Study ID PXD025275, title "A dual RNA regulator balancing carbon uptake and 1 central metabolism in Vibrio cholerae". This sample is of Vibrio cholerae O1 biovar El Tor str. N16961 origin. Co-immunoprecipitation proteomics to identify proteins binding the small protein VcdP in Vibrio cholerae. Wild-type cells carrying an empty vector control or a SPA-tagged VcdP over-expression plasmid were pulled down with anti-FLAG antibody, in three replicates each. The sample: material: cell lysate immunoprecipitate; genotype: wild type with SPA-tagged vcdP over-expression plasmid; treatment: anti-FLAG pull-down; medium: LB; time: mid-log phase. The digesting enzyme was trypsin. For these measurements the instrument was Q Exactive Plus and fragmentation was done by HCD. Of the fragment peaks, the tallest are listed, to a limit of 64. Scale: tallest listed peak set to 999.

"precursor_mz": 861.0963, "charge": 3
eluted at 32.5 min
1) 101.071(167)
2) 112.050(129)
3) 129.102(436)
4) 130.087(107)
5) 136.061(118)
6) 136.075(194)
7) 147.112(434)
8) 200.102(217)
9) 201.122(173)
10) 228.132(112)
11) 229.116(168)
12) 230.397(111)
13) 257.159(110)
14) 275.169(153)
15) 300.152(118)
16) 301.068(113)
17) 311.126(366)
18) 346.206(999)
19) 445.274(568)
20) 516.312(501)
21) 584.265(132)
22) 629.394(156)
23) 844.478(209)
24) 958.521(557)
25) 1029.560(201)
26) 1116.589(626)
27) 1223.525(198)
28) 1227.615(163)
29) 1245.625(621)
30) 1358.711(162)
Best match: EVASNTYSTAQAIESANSQIAVAQK (almost certain, 99%)
Elemental formula: C108H177N31O42 | Calculated monoisotopic mass: 2580.2667 Da | Error: +0.1 ppm | Matched intensity: 89% | Bond coverage: 14 of 24 | Taxon: Vibrio cholerae | Observed mass: 2580.267 Da | Residues the ladder does not order: E1-V2, S4-A12, S18-Q19
Annotation:
1) 101.071(167) = immonium Q
2) 112.050(129) = ?
3) 129.102(436) = y1-H2O
4) 130.087(107) = y1-NH3
5) 136.061(118) = ?
6) 136.075(194) = immonium Y
7) 147.112(434) = y1
8) 200.102(217) = internal AQ
9) 201.122(173) = a2
10) 228.132(112) = ?
11) 229.116(168) = b2
12) 230.397(111) = ?
13) 257.159(110) = y2-H2O
14) 275.169(153) = y2
15) 300.152(118) = b3
16) 301.068(113) = ?
17) 311.126(366) = ?
18) 346.206(999) = y3
19) 445.274(568) = y4
20) 516.312(501) = y5
21) 584.265(132) = b6-H2O
22) 629.394(156) = y6
23) 844.478(209) = y8
24) 958.521(557) = y9
25) 1029.560(201) = y10
26) 1116.589(626) = y11
27) 1223.525(198) = b12
28) 1227.615(163) = y12-H2O
29) 1245.625(621) = y12
30) 1358.711(162) = y13